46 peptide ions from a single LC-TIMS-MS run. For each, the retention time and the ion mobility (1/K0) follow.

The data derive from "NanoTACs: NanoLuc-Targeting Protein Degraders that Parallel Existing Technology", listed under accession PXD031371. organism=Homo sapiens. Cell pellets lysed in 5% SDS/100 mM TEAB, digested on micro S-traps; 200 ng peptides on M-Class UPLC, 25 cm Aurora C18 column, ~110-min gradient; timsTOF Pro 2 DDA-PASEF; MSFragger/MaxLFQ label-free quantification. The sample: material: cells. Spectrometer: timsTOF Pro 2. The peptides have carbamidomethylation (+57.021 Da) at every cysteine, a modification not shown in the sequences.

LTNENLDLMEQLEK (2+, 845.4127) RT 89.2 min; 1/K0 = 1.041
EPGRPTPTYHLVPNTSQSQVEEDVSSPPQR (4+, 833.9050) RT 67.2 min; 1/K0 = 0.941
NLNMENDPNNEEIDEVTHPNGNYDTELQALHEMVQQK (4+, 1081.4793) RT 96.5 min; 1/K0 = 1.128
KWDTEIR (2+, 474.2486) RT 38.5 min; 1/K0 = 0.816
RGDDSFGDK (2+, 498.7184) RT 11.5 min; 1/K0 = 0.794
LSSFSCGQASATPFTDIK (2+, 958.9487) RT 80.7 min; 1/K0 = 1.128
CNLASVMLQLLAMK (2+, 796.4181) RT 116.1 min; 1/K0 = 1.038
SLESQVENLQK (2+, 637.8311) RT 61.3 min; 1/K0 = 0.934
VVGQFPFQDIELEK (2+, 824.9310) RT 96.0 min; 1/K0 = 1.055
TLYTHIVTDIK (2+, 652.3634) RT 63.6 min; 1/K0 = 0.978
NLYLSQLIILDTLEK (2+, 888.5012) RT 110.9 min; 1/K0 = 1.107
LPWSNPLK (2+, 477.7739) RT 72.3 min; 1/K0 = 0.809
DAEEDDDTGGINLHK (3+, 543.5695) RT 44.7 min; 1/K0 = 0.812
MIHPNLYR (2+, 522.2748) RT 44.8 min; 1/K0 = 0.871
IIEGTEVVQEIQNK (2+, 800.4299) RT 74.7 min; 1/K0 = 1.021
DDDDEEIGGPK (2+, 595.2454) RT 38.5 min; 1/K0 = 0.860
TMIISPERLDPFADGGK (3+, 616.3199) RT 92.4 min; 1/K0 = 0.840
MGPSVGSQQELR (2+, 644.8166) RT 46.9 min; 1/K0 = 0.938
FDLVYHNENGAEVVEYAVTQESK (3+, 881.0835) RT 92.6 min; 1/K0 = 1.104
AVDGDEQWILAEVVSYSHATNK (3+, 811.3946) RT 102.9 min; 1/K0 = 1.001
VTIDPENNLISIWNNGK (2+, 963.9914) RT 100.4 min; 1/K0 = 1.139
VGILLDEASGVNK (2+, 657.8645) RT 70.8 min; 1/K0 = 0.936
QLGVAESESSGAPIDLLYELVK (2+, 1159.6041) RT 113.3 min; 1/K0 = 1.290
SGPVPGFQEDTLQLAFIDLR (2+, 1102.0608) RT 110.2 min; 1/K0 = 1.212
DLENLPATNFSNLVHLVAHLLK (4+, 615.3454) RT 118.4 min; 1/K0 = 0.876
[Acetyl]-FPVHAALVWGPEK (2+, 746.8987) RT 111.6 min; 1/K0 = 0.968
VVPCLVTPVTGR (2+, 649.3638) RT 70.2 min; 1/K0 = 0.926
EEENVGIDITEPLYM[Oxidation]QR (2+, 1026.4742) RT 89.1 min; 1/K0 = 1.124
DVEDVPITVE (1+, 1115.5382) RT 84.7 min; 1/K0 = 1.489
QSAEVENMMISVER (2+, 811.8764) RT 76.8 min; 1/K0 = 1.018
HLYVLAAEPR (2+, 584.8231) RT 52.2 min; 1/K0 = 0.952
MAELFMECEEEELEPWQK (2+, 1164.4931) RT 101.6 min; 1/K0 = 1.213
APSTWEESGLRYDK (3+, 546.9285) RT 55.7 min; 1/K0 = 0.823
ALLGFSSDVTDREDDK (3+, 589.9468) RT 70.0 min; 1/K0 = 0.803
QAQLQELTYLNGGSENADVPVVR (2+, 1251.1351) RT 91.5 min; 1/K0 = 1.260
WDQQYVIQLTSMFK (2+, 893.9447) RT 108.5 min; 1/K0 = 1.088
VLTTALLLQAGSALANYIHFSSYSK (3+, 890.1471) RT 116.0 min; 1/K0 = 1.111
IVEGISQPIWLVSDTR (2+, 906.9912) RT 96.8 min; 1/K0 = 1.120
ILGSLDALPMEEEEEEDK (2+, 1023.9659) RT 91.6 min; 1/K0 = 1.139
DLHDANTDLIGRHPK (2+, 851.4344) RT 41.8 min; 1/K0 = 1.057
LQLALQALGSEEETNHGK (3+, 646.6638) RT 73.6 min; 1/K0 = 0.887
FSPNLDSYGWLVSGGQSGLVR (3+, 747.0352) RT 103.1 min; 1/K0 = 0.969
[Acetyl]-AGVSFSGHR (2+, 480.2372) RT 43.2 min; 1/K0 = 0.808
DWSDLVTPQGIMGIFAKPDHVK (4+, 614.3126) RT 109.6 min; 1/K0 = 0.874
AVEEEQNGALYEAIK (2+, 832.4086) RT 65.7 min; 1/K0 = 1.032
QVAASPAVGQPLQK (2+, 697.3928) RT 47.9 min; 1/K0 = 0.963